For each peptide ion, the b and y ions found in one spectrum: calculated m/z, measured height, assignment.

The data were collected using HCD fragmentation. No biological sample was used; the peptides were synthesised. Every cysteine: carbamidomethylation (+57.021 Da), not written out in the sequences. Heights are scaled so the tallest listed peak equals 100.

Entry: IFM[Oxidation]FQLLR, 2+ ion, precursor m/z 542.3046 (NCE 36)
```text
175.119/23 "y1"
261.160/17 "b2"
288.203/11 "y2"
401.287/17 "y3"
408.195/6 "b3"
412.228/2 "y6^2"
485.763/3 "y7^2"
529.346/25 "y4"
676.414/100 "y5"
683.322/1 "b5"
823.449/32 "y6"
970.518/12 "y7"
```

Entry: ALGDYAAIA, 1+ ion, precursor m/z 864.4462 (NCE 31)
```text
185.128/61 "b2"
203.139/9 "y2"
242.150/14 "b3"
357.177/99 "b4"
520.240/48 "b5"
591.277/100 "b6"
662.314/94 "b7"
775.398/9 "b8"
```

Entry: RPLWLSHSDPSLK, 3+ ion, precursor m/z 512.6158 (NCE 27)
```text
147.113/13 "y1"
260.197/4 "y2"
347.229/1 "y3"
367.245/3 "b3"
377.224/2 "b6^2"
392.203/9 "y7^2"
435.719/5 "y8^2"
444.282/64 "y4"
445.753/8 "b7^2"
489.269/4 "b8^2"
492.261/1 "y9^2"
546.783/100 "b9^2"
553.325/9 "b4"
559.309/3 "y5"
595.309/3 "b10^2"
638.825/15 "b11^2"
646.341/13 "y6"
666.409/9 "b5"
690.370/2 "y12^2"
695.367/4 "b12^2"
753.441/14 "b6"
783.400/5 "y7"
870.432/6 "y8"
1092.558/2 "b9"
```

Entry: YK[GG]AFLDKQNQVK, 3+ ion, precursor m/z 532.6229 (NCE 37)
```text
136.074/100 "imm. Y"
147.113/34 "y1"
246.181/16 "y2"
372.722/8 "y6^2"
374.240/5 "y3"
406.208/10 "b2"
430.235/7 "y7^2"
477.246/12 "b3"
486.777/14 "y8^2"
488.283/27 "y4"
554.793/3 "b8^2"
560.311/13 "y9^2"
595.830/29 "y10^2"
616.341/30 "y5"
624.314/12 "b4"
716.899/7 "y11^2"
737.398/4 "b5"
744.436/26 "y6"
852.425/4 "b6"
859.463/36 "y7"
972.547/20 "y8"
1119.616/12 "y9"
1190.653/6 "y10"
```

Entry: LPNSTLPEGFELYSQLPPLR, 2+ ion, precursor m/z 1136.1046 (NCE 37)
```text
175.119/11 "y1"
211.144/18 "b2"
288.203/1 "y2"
325.187/14 "b3"
385.256/7 "y3"
412.219/9 "b4"
482.309/77 "y4"
513.267/19 "b5"
595.393/13 "y5"
608.340/6 "y10^2"
626.351/5 "b6"
723.451/4 "y6"
810.483/14 "y7"
823.433/1 "y14^2"
973.547/15 "y8"
1086.631/17 "y9"
1215.673/11 "y10"
1362.742/5 "y11"
1419.763/24 "y12"
1548.806/7 "y13"
1645.858/100 "y14"
1758.943/7 "y15"
1859.990/3 "y16"
1947.022/1 "y17"
```

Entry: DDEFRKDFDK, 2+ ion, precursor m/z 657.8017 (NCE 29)
```text
147.113/58 "y1"
231.061/8 "b2"
262.140/28 "y2"
409.208/45 "y3"
478.253/22 "y7^2"
524.235/7 "y4"
527.235/10 "b8^2"
542.775/81 "y8^2"
584.749/100 "b9^2"
600.288/83 "y9^2"
791.368/8 "b6"
906.395/83 "b7"
1053.464/30 "b8"
1168.491/68 "b9"
```

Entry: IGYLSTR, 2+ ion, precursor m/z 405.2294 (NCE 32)
```text
171.113/15 "b2"
175.119/26 "y1"
276.167/3 "y2"
334.176/3 "b3"
363.199/41 "y3"
476.283/44 "y4"
639.346/100 "y5"
```

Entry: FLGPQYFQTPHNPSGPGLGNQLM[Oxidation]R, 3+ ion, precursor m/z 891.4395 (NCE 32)
```text
175.119/15 "y1"
261.160/37 "b2"
318.181/10 "b3"
435.238/5 "y3"
501.263/25 "y9^2"
529.774/8 "y10^2"
543.293/3 "b5"
563.297/4 "y4"
621.817/23 "y12^2"
677.340/7 "y5"
678.838/9 "y13^2"
706.356/8 "b6"
734.361/36 "y6"
747.368/30 "y14^2"
795.894/62 "y15^2"
846.418/24 "y16^2"
847.445/10 "y7"
853.424/4 "b7"
904.467/7 "y8"
910.447/16 "y17^2"
981.483/4 "b8"
983.981/47 "y18^2"
1001.520/28 "y9"
1058.541/34 "y10"
1065.513/41 "y19^2"
1129.542/13 "y20^2"
1145.573/14 "y11"
1176.082/5 "b22^2"
1178.069/10 "y21^2"
1206.579/33 "y22^2"
1242.626/100 "y12"
1356.669/25 "y13"
1590.781/15 "y15"
```